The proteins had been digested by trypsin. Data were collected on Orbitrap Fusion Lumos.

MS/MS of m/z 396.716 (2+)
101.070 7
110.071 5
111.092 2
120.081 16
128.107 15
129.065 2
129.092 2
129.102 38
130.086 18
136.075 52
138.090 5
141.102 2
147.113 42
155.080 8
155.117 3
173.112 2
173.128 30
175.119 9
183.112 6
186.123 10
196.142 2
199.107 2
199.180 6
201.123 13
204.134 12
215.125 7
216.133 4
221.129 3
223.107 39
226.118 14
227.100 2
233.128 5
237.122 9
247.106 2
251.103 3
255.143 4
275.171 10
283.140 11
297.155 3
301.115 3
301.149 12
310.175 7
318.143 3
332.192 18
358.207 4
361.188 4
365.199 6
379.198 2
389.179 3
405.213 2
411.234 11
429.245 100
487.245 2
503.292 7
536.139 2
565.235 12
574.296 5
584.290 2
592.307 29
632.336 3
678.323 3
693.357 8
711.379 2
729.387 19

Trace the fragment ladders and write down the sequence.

Converting the precursor at m/z 396.716 (2+) to neutral mass gives 791.417 Da.

Reading the y ions from the C-terminus, with water plus a proton (19.018) as the start:
y1 147.113: +128.095 = K
y2 204.134: +57.021 = G
y3 275.171: +71.037 = A
y4 332.192: +57.021 = G
y5 429.245: +97.053 = P
y6 592.307: +163.062 = Y
y7 693.357: +101.050 = T
Whole peptide (MH+) minus the last y ion: 99.07 = V

With a calculated mass of 791.418 Da, VTYPGAGK is the matched peptide.

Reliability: 99%
Peak labels: 147.11 -> y1; 204.13 -> y2; 275.17 -> y3; 332.19 -> y4; 429.25 -> y5; 215.13 -> y5++; 592.31 -> y6; 693.36 -> y7; 201.12 -> b2; 129.10 -> y1-H2O; 130.09 -> y1-NH3; 186.12 -> y2-H2O; 183.11 -> b2-H2O; 173.13 -> a2; 101.07 -> internal GA-CO; 129.07 -> internal GA; 155.08 -> internal PG; 226.12 -> internal PGA; 283.14 -> internal PGAG; 318.14 -> internal YPG; 389.18 -> internal YPGA; 136.08 -> Y immonium